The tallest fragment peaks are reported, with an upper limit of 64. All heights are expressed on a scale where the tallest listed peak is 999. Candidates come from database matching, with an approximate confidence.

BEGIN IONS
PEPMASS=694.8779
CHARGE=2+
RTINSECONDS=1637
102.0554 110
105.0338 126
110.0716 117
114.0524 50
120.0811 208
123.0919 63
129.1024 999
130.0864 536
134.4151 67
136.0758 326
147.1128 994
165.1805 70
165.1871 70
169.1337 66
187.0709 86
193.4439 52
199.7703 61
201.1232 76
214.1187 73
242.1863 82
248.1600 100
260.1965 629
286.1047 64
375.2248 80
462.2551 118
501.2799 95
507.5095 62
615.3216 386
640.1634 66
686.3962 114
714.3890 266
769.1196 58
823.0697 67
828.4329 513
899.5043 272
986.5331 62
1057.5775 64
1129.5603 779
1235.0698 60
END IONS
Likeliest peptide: RSTGVNVNVSDLK
How sure: confident
Alternative assignments: -
Theoretical neutral mass: 1387.7419 Da | Backbone bonds with an ion: 8 of 12 | Source protein: Lysophospholipase D GDPD1 (Gdpd1, Q9CRY7) | Protein positions: 93-105 | Stretches of unproven order: R1-V5
Peak identities: 129.1024 (y1-H2O); 130.0864 (y1-NH3); 147.1128 (y1); 214.1187 (internal VN); 242.1863 (y2-H2O); 260.1965 (y2); 375.2248 (y3); 462.2551 (y4); 501.2799 (b5); 615.3216 (b6); 686.3962 (a7); 714.3890 (b7); 828.4329 (b8); 1129.5603 (b11)

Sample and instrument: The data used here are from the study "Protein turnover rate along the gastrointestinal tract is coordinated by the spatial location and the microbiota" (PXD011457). Sample organism: Mus musculus. Sample conditions: fraction: SAX fraction pH 3. Protease for the digest: trypsin. Fragmentation was done with HCD.